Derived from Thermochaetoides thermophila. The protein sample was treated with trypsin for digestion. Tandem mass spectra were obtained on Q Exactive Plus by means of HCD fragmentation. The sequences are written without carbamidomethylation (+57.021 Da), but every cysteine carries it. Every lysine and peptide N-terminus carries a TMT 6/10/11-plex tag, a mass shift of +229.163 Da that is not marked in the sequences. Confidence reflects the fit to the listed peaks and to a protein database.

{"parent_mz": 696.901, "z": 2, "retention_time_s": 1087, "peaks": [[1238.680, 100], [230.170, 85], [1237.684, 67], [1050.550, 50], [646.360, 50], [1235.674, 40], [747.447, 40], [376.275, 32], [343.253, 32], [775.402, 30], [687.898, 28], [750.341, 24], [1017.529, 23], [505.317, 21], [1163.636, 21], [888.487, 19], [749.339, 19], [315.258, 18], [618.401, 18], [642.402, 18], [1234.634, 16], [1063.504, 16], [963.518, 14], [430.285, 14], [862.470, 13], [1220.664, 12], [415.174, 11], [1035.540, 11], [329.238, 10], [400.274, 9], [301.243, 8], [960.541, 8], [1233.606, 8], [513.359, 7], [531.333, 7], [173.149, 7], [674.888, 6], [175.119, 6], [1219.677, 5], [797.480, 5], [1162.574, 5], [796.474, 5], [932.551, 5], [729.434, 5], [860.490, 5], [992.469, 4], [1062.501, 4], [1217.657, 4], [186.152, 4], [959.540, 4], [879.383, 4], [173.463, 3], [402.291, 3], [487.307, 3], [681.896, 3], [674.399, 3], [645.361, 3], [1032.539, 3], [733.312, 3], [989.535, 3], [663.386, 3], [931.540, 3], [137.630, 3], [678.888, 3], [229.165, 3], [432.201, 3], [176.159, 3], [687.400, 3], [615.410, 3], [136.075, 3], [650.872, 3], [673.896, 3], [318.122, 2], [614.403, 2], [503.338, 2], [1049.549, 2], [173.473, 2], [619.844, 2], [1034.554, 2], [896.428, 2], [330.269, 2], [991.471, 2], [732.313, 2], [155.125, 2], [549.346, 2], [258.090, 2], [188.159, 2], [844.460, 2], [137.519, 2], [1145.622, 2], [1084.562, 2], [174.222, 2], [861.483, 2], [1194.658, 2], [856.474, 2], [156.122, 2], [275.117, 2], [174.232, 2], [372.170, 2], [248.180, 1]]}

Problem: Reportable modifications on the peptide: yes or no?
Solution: The answer is no.

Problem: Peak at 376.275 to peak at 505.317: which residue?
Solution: A difference of 129.042 is observed; it matches glutamate (E), residue mass 129.043.

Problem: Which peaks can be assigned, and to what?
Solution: 230.17 = whole tag, 315.26 = a1, 343.25 = b1, 376.28 = y1, 402.29 = a2, 430.29 = b2, 487.31 = y2-H2O, 503.34 = a3, 505.32 = y2, 531.33 = b3, 618.40 = y3, 646.36 = b4, 687.90 = prec-H2O++, 729.43 = y4-H2O, 747.45 = y4, 775.40 = b5, 844.46 = y5-H2O, 860.49 = a6, 862.47 = y5, 888.49 = b6, 963.52 = y6, 989.54 = a7, 1017.53 = b7, 1032.54 = y7-H2O, 1050.55 = y7

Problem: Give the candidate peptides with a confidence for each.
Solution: LSTDEIEK (0.99)
Looks chimeric with: VALEPGYPCR, charge 2, m/z 695.87; its peaks: 175.12 = y1, 400.27 = b2, 432.20 = y3, 513.36 = b3, 642.40 = b4, 749.34 = y6, 796.47 = b6, 959.54 = b7, 991.47 = y8, 1062.50 = y9